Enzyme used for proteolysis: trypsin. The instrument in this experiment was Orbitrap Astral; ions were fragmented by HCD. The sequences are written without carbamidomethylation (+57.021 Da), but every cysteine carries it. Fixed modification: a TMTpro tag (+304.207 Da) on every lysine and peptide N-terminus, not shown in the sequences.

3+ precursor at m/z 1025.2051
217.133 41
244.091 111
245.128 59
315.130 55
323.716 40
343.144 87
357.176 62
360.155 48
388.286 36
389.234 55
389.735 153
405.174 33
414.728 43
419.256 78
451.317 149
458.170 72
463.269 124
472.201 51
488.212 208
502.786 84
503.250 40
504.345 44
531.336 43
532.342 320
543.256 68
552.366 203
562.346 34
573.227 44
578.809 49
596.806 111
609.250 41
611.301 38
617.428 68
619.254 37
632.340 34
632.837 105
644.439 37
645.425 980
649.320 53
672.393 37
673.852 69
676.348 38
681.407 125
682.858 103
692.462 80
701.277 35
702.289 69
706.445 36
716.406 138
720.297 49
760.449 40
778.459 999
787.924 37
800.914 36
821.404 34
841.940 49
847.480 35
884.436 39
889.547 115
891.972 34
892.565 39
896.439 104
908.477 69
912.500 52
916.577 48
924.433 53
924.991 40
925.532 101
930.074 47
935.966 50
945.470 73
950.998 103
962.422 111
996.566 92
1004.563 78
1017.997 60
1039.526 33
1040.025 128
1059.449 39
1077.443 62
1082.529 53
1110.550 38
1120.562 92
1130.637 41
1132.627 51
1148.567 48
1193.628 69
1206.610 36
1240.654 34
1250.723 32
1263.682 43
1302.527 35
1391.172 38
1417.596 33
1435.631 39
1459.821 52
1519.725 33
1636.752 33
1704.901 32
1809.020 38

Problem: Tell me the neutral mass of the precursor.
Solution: With 1.00728 as the proton mass, (m/z − 1.00728) × 3 = 3072.593 Da.

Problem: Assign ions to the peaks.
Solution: y(4) at 778.459, b(3) at 645.425, b(2) at 532.342, PFDQ internal at 488.212, y(2) at 552.366, y(4)++ at 389.735, y(1) at 451.317, y(3) at 681.407, y(5)++ at 463.269, b(5) at 889.547, DQ internal at 244.091, y(5) at 925.532, y(6) at 996.566, b(1) at 419.256, b(6) at 1004.563, a(3) at 617.428, LNE internal at 357.176, PF internal at 245.128, NEA internal at 315.130, b(7) at 1132.627, EDLN internal at 472.201, PFDQMT internal at 720.297, PFD internal at 360.155, a(2) at 504.345, b(8) at 1263.682, PF-CO internal at 217.133, y(4)-H2O at 760.449, PFDQM internal at 619.254

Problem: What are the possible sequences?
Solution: NLIPFDQMTIEDLNEAFPETK
Reliability: very strong

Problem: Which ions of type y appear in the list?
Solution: y1, y2, y3, y4, y5 and y6.